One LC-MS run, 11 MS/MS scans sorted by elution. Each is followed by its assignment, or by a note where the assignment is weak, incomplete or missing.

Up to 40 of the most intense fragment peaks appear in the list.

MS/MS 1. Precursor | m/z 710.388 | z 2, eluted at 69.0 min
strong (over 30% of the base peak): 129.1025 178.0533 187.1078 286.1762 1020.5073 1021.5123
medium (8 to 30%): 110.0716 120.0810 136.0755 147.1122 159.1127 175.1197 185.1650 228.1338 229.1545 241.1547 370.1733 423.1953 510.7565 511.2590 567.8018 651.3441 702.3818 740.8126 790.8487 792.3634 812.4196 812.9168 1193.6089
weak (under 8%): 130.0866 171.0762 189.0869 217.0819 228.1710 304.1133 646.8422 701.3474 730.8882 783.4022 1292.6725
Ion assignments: 110.0716 immonium H, 159.1127 a2, 187.1078 b2, 229.1545 y2, 286.1762 b3, 370.1733 int PSGQ, 423.1953 int PTSH, 510.7565 y10(2+), 511.2590 y10(2+) M+1, 651.3441 y6, 1020.5073 y10, 1021.5123 y10 M+1
Top hit: SVVLPSGQPTSHPI selected as M+1
ID confidence: medium
Neutral mass: 1418.761 Da (M+1 peak)

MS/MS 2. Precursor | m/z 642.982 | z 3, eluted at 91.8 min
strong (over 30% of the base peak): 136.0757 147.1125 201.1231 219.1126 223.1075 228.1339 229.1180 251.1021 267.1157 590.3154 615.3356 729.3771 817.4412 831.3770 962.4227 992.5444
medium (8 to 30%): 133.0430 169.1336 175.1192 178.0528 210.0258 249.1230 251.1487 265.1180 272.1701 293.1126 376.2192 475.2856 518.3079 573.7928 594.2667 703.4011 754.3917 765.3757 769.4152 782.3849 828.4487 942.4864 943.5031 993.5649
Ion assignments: 136.0757 immonium Y, 147.1125 y1, 376.2192 y3, 475.2856 y4, 590.3154 y5, 703.4011 y6, 817.4412 y7, 831.3770 b7, 962.4227 b8
Top hit: AIYHTMNMFNLDVTQK selected as M+1
ID confidence: high
Calculated monoisotopic mass: 1924.9175 Da
Intensity explained: 27%
Source protein: V-type proton ATPase subunit a (NEMVEDRAFT_v1g234753, A7S1B9)
Neutral mass: 1925.924 Da (M+1 peak)

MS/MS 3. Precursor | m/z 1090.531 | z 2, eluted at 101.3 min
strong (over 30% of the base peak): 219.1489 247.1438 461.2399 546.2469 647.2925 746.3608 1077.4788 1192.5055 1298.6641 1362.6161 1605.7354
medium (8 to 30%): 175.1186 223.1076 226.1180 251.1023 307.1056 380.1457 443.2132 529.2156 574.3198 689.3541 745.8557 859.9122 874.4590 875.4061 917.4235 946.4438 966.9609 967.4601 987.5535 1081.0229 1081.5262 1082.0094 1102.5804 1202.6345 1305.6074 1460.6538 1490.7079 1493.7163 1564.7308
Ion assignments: 175.1186 y1, 219.1489 a2, 247.1438 b2, 443.2132 int VDID, 461.2399 b4, 529.2156 y4-NH3, 546.2469 y4, 574.3198 b5, 647.2925 y5, 689.3541 b6, 745.8557 y13(2+), 746.3608 y6, 859.9122 y15(2+), 874.4590 b8, 875.4061 y7, 917.4235 y16(2+), 946.4438 y8, 966.9609 y17(2+), 967.4601 y17(2+) M+1, 987.5535 b9, 1077.4788 y9, 1081.0229 prec-H2O(2+), 1081.5262 prec-NH3(2+), 1102.5804 b10, 1192.5055 y10, 1305.6074 y11, 1362.6161 y12, 1490.7079 y13, 1605.7354 y14
Top hit: FVVDIDKGIDMAEVTPNC[Carbamidomethyl]R selected as M+1
ID confidence: high
Calculated monoisotopic mass: 2178.0449 Da
Intensity explained: 82%
Source protein: 26S proteasome regulatory subunit 8 (NEMVEDRAFT_v1g196829, A7RGH4)
Neutral mass: 2179.047 Da (M+1 peak)

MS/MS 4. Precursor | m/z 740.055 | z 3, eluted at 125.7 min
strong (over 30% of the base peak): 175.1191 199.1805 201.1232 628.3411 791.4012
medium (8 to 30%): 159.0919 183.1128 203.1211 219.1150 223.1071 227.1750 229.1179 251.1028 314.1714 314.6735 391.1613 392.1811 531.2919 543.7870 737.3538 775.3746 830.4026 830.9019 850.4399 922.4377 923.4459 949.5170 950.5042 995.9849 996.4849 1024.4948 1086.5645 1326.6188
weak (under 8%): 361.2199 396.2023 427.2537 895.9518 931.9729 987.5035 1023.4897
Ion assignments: 159.0919 immonium W, 175.1191 y1, 199.1805 a2, 227.1750 b2, 314.1714 int LEA, 361.2199 y3, 427.2537 b4, 543.7870 y10(2+), 737.3538 y7, 775.3746 y14(2+), 830.4026 y15-H2O(2+), 830.9019 y15-NH3(2+), 850.4399 y8, 895.9518 y16(2+), 949.5170 y9, 995.9849 y18(2+), 996.4849 y18(2+) M+1, 1086.5645 y10
Top hit: LLEALQGYGWHVIGGFDVSR selected as M+1
ID confidence: fairly high
Calculated monoisotopic mass: 2216.1378 Da
Intensity explained: 39%
Source protein: Uncharacterized protein (NEMVEDRAFT_v1g162633, A7RTU8)
Neutral mass: 2217.143 Da (M+1 peak)

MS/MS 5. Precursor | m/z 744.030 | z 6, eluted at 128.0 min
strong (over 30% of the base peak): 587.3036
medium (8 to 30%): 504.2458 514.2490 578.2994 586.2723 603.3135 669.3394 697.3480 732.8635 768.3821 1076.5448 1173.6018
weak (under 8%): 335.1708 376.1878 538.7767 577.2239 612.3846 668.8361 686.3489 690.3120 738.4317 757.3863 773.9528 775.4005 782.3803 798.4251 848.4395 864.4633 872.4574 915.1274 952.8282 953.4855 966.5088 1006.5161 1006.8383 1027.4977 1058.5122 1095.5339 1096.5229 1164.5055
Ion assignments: 376.1878 int FEV, 504.2458 b4, 538.7767 y9(2+), 578.2994 y10-H2O(2+), 587.3036 y10(2+), 603.3135 b5, 612.3846 y5, 668.8361 y11(2+), 669.3394 y11(2+) M+1, 686.3489 b6-H2O, 697.3480 y12(2+), 732.8635 y13(2+), 757.3863 b7-H2O, 768.3821 y14(2+), 775.4005 b7, 848.4395 y22(3+), 864.4633 y7, 915.1274 y24(3+), 952.8282 y25(3+), 1076.5448 y9, 1164.5055 b10, 1173.6018 y10
Top hit: VQFEVTAC[Carbamidomethyl]DNYLC[Carbamidomethyl]LEALSLRDYFLAAGYPPDHDKHTVK selected as M+3
ID confidence: fairly high
Calculated monoisotopic mass: 4455.1304 Da
Intensity explained: 74%
Source protein: Uncharacterized protein (NEMVEDRAFT_v1g243058, A7S5T2)
Neutral mass: 4458.136 Da (M+3 peak)

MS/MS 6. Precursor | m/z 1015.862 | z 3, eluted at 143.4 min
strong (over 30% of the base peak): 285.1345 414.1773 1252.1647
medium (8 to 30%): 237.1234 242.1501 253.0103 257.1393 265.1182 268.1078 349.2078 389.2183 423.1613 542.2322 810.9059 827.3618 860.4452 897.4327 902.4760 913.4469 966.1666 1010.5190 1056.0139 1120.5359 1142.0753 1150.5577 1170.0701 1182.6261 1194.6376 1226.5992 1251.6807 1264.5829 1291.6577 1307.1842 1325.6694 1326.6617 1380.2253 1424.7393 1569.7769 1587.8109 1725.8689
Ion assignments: 257.1393 a2, 285.1345 b2, 349.2078 y3, 414.1773 b3, 542.2322 b4, 897.4327 y7, 966.1666 y24(3+), 1010.5190 y8, 1182.6261 b10, 1194.6376 y10, 1251.6807 y21(2+), 1307.1842 y22-NH3(2+), 1325.6694 y11, 1326.6617 y11 M+1, 1380.2253 y23(2+), 1424.7393 y12, 1569.7769 y13-H2O, 1587.8109 y13
Top hit: FHEQPVIAIFHHYVMALLEQYQTTK selected as M+2
ID confidence: fairly high
Calculated monoisotopic mass: 3042.5426 Da
Intensity explained: 54%
Source protein: Exportin-2 (NEMVEDRAFT_v1g185581, A7S4K7)
Neutral mass: 3044.564 Da (M+2 peak)

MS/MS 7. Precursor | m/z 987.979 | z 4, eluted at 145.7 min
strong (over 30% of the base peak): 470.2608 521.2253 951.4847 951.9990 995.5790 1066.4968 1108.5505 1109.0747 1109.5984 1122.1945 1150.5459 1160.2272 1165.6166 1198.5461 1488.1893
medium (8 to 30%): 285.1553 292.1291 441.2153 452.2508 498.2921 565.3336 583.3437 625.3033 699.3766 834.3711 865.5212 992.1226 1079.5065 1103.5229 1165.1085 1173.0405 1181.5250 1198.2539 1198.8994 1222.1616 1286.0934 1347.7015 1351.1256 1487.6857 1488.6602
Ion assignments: 285.1553 int NIG, 292.1291 int GAY, 452.2508 b4-H2O, 470.2608 b4, 565.3336 b5-H2O, 583.3437 b5, 834.3711 y12(2+), 992.1226 y23(3+), 1066.4968 y8, 1079.5065 y25(3+), 1122.1945 y27(3+), 1173.0405 y18(2+), 1181.5250 y9, 1351.1256 y21(2+), 1487.6857 y23(2+), 1488.1893 y23(2+) M+1
Top hit: ELLNIGAYVSWIQDHLVQAEYWHDPMNEKEYR selected as M+2
ID confidence: fairly high
Calculated monoisotopic mass: 3945.8785 Da
Intensity explained: 41%
Source protein: Palmitoyl-protein thioesterase 1 (NEMVEDRAFT_v1g187212, A7S9F2)
Neutral mass: 3947.887 Da (M+2 peak)

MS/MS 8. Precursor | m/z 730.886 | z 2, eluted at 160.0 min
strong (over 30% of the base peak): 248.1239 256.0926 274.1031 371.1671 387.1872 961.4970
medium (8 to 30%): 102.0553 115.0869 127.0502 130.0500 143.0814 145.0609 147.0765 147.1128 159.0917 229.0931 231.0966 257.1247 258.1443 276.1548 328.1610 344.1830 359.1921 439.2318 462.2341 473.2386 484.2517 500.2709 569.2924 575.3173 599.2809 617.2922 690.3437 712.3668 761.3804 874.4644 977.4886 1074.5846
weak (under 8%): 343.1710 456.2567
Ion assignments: 102.0553 immonium E, 145.0609 b1, 147.1128 y1, 159.0917 immonium W, 256.0926 b2-H2O, 258.1443 y2-H2O, 274.1031 b2, 276.1548 y2, 359.1921 a3, 387.1872 b3, 462.2341 y3, 500.2709 b4, 569.2924 b5-H2O, 575.3173 y4, 690.3437 y5, 761.3804 y6, 874.4644 y7, 961.4970 y8, 1074.5846 y9
Top hit: [Carbamyl]-TELISLADLWEK
ID confidence: fairly high
Calculated monoisotopic mass: 1459.7559 Da
Intensity explained: 64%
Source protein: Uncharacterized protein (NEMVEDRAFT_v1g247512, A7SUN8)
Neutral mass: 1459.757 Da

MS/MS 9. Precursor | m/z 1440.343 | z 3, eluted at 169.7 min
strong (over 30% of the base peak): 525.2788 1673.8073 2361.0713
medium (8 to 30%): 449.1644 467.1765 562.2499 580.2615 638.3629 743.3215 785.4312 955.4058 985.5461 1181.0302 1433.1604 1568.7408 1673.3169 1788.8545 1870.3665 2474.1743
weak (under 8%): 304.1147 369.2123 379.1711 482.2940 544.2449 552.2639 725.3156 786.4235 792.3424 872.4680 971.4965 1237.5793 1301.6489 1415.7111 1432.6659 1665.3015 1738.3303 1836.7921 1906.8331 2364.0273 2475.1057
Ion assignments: 304.1147 b3, 369.2123 int PISA, 379.1711 int PGSH, 449.1644 b4-H2O, 467.1765 b4, 525.2788 y5, 552.2639 a5, 562.2499 b5-H2O, 580.2615 b5, 638.3629 y6, 725.3156 b6-H2O, 743.3215 b6, 785.4312 y7, 955.4058 b8-H2O, 1181.0302 y20(2+), 1237.5793 y21(2+), 1301.6489 y11, 1432.6659 y24(2+), 1433.1604 y24(2+) M+1, 1673.3169 y29(2+), 1673.8073 y29(2+) M+1, 2361.0713 y20, 2474.1743 y21
Top hit: DSTYLYTEPISAIGFWIPLEDC[Carbamidomethyl]TTENGC[Carbamidomethyl]LWFIPGSHK selected as M+1
ID confidence: fairly high
Calculated monoisotopic mass: 4317.0075 Da
Intensity explained: 79%
Source protein: Phytanoyl-CoA dioxygenase (NEMVEDRAFT_v1g164778, A7S038)
Neutral mass: 4318.007 Da (M+1 peak)

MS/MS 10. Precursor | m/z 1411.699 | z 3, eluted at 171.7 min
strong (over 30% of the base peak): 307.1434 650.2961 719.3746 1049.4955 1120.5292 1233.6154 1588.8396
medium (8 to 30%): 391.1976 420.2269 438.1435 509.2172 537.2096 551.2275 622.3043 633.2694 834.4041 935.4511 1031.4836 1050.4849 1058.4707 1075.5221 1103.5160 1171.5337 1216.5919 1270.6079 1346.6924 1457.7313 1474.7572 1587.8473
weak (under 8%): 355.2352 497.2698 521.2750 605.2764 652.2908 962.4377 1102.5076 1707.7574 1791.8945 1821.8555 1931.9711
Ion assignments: 307.1434 y2, 355.2352 int LQI, 391.1976 int NYL, 420.2269 y3, 438.1435 int C[Carbamidomethyl]NY, 497.2698 int PSQIA, 509.2172 a4, 521.2750 y4, 537.2096 b4, 551.2275 int C[Carbamidomethyl]NYL, 622.3043 a5, 633.2694 b5-NH3, 650.2961 b5, 719.3746 y6, 834.4041 y7, 935.4511 y8, 962.4377 b8, 1031.4836 y9-H2O, 1049.4955 y9, 1075.5221 b9, 1120.5292 y10, 1216.5919 y11-NH3, 1346.6924 y12, 1457.7313 y13-NH3, 1474.7572 y13, 1587.8473 y14, 1588.8396 y14 M+1, 1707.7574 b15
Top hit: VC[Carbamidomethyl]NYLPSQIASEC[Carbamidomethyl]NAIVSEYGSTVLQIIANTDPTTLC[Carbamidomethyl]K selected as M+3
ID confidence: fairly high
Calculated monoisotopic mass: 4229.0330 Da
Intensity explained: 79%
Source protein: Prosaposin (NEMVEDRAFT_v1g248018, A7SXX5)
Neutral mass: 4232.075 Da (M+3 peak)

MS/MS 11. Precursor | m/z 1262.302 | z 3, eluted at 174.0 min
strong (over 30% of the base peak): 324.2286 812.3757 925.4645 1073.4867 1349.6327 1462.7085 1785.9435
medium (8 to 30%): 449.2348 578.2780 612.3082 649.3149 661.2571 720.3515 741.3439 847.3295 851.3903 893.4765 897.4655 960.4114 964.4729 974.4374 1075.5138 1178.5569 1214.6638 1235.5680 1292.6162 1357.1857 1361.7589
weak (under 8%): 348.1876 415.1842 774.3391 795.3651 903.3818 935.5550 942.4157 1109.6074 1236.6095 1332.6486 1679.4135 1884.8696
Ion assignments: 324.2286 int LLP, 348.1876 y4, 415.1842 b4, 449.2348 y5, 578.2780 y6, 649.3149 y7, 661.2571 b6, 720.3515 y8, 847.3295 b7, 851.3903 y9, 893.4765 y19(2+), 960.4114 b8, 964.4729 y10, 1073.4867 b9, 1292.6162 y14, 1349.6327 y15, 1462.7085 y16, 1785.9435 y19, 1884.8696 b17
Top hit: AVEDMDWLLPTDVQAEAIPLILGGGDVLMAAETGSGK selected as M+2
ID confidence: high
Calculated monoisotopic mass: 3781.8794 Da
Intensity explained: 68%
Source protein: ATP-dependent RNA helicase (NEMVEDRAFT_v1g199320, A7RMK9)
Neutral mass: 3783.884 Da (M+2 peak)

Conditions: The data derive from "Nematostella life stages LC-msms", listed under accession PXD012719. Material from Nematostella vectensis was analysed. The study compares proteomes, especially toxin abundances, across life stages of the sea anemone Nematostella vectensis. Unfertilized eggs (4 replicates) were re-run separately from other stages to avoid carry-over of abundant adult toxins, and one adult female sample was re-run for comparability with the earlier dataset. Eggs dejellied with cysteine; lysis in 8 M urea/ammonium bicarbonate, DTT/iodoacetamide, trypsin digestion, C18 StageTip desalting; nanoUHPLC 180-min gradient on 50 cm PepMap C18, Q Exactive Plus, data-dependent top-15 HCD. The proteins underwent trypsin digestion. The technique used to fragment the peptides was HCD.